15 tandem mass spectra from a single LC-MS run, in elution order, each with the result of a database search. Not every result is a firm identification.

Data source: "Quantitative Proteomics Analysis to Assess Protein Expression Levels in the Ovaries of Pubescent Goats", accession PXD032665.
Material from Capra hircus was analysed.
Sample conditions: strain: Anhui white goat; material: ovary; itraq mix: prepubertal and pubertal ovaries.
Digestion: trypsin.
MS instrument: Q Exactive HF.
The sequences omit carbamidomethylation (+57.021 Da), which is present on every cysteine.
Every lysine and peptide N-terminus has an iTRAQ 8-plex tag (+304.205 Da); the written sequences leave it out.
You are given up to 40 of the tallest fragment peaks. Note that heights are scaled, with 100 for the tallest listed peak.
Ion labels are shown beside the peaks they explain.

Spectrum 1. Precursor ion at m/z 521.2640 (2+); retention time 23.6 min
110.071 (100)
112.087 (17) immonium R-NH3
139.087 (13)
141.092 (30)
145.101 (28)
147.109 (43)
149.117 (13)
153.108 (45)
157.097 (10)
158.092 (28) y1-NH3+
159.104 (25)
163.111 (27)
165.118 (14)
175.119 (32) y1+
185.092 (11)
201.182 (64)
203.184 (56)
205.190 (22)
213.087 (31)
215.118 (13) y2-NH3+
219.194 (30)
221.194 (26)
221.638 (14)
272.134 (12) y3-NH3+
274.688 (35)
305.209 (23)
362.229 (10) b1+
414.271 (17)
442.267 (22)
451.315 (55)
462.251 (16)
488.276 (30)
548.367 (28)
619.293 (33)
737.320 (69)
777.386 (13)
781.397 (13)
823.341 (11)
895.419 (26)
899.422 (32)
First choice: GEDFGGR
Probability: 0.30

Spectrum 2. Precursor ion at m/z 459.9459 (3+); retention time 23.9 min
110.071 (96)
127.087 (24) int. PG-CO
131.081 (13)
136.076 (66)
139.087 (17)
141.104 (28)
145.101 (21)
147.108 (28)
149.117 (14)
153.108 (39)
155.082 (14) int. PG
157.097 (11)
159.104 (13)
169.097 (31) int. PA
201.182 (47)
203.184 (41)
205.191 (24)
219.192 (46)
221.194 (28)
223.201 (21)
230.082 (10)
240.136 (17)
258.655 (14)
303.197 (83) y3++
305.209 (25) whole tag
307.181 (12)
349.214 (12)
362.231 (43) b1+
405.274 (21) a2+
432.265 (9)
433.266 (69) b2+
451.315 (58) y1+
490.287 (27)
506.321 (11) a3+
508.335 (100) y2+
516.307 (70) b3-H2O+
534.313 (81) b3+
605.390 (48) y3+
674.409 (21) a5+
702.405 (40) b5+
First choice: GATPAAPGK
Probability: 0.95
Calculated monoisotopic mass: 1376.8237 Da | Precursor mass error: -5.7 ppm | Order taken from the database: P4-A5

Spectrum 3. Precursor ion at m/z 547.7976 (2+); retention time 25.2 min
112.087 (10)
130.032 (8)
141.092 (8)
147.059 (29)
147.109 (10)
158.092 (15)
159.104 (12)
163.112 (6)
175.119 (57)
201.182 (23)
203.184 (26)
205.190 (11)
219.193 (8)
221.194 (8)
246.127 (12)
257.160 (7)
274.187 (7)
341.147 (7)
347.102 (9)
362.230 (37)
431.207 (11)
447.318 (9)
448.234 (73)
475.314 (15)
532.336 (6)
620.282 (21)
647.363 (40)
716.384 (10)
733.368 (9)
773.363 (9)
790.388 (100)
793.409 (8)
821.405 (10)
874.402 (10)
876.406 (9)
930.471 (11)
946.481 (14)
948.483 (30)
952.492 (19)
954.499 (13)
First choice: no reliable match

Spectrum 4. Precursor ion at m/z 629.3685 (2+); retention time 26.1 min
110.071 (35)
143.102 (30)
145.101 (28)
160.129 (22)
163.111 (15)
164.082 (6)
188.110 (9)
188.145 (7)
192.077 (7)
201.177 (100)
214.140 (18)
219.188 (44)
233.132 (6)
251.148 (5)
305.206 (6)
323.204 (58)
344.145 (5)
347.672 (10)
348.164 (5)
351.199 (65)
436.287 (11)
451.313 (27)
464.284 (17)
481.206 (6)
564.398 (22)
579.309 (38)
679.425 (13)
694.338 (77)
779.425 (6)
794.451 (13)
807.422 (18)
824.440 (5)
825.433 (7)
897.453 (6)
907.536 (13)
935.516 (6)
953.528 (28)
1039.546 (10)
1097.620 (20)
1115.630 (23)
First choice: no peptide assigned

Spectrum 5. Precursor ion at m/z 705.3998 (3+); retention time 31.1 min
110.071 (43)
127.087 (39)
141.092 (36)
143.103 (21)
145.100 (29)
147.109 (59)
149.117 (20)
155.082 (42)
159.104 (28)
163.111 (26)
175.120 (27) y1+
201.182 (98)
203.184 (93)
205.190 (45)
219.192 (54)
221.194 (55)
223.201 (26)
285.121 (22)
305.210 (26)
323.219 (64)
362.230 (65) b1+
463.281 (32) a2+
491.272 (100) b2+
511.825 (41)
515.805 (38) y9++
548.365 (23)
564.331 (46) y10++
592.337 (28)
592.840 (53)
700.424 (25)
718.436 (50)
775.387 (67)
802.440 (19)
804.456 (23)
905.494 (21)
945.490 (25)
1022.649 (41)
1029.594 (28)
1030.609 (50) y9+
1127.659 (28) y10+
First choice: GETAVPGAPETLTALRAR
Probability: 0.40

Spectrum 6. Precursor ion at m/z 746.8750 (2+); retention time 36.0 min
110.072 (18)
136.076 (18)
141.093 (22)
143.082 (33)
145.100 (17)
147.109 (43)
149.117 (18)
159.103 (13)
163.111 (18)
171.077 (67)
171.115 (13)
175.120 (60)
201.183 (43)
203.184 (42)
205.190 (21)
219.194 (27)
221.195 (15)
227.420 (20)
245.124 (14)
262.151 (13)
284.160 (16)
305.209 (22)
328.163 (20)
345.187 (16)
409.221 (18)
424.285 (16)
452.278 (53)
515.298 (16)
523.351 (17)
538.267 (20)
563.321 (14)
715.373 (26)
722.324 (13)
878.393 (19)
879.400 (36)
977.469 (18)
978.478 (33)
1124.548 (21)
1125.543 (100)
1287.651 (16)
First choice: unknown

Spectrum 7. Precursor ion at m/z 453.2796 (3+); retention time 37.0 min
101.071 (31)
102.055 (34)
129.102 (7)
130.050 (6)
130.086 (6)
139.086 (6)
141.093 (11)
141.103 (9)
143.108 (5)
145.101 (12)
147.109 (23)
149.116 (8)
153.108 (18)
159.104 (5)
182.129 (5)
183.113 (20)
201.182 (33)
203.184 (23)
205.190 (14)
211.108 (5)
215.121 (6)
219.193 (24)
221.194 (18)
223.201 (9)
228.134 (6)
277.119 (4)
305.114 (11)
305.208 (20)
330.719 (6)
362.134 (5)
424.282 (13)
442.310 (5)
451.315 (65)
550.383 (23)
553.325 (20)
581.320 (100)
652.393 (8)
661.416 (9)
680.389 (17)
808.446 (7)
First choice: unknown

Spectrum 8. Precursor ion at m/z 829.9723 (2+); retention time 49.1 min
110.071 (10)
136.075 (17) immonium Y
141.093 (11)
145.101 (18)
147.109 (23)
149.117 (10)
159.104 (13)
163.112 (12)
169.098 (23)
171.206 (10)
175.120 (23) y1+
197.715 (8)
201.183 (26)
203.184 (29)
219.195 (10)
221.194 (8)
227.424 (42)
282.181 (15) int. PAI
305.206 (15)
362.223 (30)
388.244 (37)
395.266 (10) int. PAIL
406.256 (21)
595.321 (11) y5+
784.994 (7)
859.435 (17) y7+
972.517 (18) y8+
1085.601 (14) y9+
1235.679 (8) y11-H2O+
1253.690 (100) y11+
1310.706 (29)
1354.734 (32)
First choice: TPAILYTYSGLR
Probability: 0.95
Calculated monoisotopic mass: 1657.9346 Da | Precursor mass error: -2.7 ppm | Order taken from the database: P2-A3, Y6-T7, Y8-L11

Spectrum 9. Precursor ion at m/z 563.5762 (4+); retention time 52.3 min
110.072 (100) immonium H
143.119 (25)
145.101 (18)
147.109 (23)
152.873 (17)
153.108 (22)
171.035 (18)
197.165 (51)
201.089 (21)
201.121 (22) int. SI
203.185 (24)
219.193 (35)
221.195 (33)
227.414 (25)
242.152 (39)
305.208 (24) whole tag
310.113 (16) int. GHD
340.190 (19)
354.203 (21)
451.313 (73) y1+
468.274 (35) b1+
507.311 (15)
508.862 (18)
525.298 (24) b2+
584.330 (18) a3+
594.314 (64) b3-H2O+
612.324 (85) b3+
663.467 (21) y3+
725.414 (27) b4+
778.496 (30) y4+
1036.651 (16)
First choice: YGSIAGLAELGHDVIK
Probability: 0.90
Calculated monoisotopic mass: 2250.2833 Da | Precursor mass error: -3.4 ppm | Order taken from the database: A5-H12, V14-I15

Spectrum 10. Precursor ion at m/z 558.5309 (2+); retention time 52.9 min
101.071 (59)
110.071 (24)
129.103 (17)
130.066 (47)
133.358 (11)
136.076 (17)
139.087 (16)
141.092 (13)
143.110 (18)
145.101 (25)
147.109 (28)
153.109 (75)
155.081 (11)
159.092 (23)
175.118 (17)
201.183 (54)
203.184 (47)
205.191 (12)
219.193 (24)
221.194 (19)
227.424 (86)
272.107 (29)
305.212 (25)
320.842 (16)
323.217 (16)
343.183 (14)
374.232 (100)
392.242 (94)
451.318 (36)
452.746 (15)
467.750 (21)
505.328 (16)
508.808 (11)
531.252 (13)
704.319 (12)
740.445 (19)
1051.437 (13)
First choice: no peptide assigned

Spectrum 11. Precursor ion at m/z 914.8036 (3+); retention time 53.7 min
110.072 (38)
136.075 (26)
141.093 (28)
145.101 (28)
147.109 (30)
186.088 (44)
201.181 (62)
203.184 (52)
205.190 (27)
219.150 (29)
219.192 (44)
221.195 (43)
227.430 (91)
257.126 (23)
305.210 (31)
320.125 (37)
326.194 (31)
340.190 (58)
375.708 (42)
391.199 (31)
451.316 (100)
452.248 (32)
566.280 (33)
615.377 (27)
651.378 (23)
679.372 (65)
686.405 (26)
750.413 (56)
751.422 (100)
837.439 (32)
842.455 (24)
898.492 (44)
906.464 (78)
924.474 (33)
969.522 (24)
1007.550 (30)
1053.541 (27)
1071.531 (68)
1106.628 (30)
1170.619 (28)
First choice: unidentified

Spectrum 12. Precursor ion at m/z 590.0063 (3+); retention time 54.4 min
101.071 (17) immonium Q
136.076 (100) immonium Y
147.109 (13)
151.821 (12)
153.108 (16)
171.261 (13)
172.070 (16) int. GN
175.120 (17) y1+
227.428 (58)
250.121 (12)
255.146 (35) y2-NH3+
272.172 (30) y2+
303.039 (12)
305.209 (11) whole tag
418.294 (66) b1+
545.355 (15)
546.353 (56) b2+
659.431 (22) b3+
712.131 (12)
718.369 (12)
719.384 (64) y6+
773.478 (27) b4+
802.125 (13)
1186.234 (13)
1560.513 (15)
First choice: LQLNYLGNYIPR
Probability: 0.95
Calculated monoisotopic mass: 1766.9986 Da | Precursor mass error: -0.9 ppm | Order taken from the database: Y5-L6, G7-I10

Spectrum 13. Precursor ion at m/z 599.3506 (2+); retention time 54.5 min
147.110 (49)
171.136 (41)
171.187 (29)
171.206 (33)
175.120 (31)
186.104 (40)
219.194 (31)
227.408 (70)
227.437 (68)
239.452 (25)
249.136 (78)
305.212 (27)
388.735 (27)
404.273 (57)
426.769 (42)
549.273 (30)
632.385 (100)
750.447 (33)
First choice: not identified

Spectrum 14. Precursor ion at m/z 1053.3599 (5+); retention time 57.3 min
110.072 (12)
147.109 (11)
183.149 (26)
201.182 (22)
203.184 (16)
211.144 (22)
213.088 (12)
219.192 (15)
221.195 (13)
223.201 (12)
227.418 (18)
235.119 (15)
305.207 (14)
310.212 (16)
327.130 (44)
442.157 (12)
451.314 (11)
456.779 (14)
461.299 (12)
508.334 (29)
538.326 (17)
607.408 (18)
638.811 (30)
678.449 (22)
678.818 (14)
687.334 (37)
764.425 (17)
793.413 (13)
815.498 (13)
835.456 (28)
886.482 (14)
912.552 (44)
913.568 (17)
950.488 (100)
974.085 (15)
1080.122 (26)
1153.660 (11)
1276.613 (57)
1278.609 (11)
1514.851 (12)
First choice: no confident match

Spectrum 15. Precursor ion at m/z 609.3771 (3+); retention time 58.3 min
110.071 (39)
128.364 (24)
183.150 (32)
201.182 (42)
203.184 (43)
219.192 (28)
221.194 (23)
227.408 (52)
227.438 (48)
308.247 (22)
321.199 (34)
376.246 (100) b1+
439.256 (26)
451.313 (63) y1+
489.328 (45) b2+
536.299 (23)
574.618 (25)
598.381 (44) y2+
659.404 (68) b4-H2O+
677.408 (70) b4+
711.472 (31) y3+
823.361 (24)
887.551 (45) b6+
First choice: ALTSPLIDLFK
Probability: 0.95
Calculated monoisotopic mass: 1825.1174 Da | Precursor mass error: -4.4 ppm | Order taken from the database: T3-S4, P5-L6, I7-D8